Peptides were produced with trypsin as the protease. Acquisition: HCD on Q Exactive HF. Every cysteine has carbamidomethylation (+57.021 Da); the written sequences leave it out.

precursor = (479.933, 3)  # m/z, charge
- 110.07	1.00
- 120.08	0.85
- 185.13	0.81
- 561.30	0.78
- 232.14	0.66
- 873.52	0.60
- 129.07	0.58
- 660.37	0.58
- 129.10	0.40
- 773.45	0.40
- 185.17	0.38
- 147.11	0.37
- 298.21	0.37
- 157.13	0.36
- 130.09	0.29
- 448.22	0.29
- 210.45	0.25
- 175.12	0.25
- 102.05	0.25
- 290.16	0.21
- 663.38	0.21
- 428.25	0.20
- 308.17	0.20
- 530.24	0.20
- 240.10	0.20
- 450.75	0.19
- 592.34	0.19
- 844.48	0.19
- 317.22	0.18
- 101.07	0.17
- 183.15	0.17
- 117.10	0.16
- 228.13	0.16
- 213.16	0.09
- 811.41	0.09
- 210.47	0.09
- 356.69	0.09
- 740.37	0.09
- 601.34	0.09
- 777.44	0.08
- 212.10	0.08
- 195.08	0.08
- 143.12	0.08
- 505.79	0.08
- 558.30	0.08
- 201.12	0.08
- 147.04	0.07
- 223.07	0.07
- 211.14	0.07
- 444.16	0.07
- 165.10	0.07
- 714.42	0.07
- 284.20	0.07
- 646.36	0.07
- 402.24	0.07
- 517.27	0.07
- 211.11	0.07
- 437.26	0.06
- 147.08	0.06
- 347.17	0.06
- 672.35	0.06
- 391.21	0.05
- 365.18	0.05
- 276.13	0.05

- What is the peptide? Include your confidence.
  EQGIHPLAFQGLK, 0.99

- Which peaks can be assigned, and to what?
  147.11  y1
317.22  y3
592.34  y5
663.38  y6
873.52  y8
437.26  y8 2+
505.79  y9 2+
129.10  y1-H2O
130.09  y1-NH3
428.25  y4-NH3
646.36  y6-NH3
240.10  b2-H2O
102.05  a1
308.17  GIH internal
101.07  immonium Q
110.07  immonium H
120.08  immonium F
Apparently also in the isolation window: IALVITDGR (2+), giving y1 175.12, b2 185.13, y2 232.14, b3 298.21, y3 347.17, y4 448.22, y5 561.30, y6 660.37, y7 773.45, y8 844.48